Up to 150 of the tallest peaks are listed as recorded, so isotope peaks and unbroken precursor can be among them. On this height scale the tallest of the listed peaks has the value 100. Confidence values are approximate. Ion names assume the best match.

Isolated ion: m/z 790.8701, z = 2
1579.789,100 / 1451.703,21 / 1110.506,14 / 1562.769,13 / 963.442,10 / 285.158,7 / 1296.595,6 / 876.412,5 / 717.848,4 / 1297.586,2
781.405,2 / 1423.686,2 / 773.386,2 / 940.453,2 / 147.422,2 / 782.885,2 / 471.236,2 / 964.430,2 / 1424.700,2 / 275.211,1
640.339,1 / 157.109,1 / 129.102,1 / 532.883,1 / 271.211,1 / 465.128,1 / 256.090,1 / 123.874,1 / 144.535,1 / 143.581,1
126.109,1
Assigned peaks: {"275.211": "y2", "876.412": "y8", "963.442": "y9", "1110.506": "y10", "1296.595": "y11", "285.158": "b3", "471.236": "b4", "129.102": "a2"}
Best match: VGQWFSGENADDKK (90%)
PTMs: none | Elemental formula: C69H101N19O24 | Mass error: -0.7 ppm | Matched intensity: 22% | Order taken from the database: V1-Q3, G7-D12

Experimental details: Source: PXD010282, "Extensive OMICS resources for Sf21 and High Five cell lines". Organisms in this study: Spodoptera frugiperda and Trichoplusia ni. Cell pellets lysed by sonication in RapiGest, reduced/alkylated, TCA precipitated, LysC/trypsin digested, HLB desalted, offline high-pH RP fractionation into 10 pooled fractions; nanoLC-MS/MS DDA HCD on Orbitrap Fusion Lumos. Experimental condition: strain: High Five; material: cells; extract: tryptic peptides, high pH reversed-phase prefractionated; method: MaxQuant Andromeda peak list, HCD FTMS. The peptides come from proteins digested with trypsin. The software merged each recognised isotope cluster into one peak at charge 1.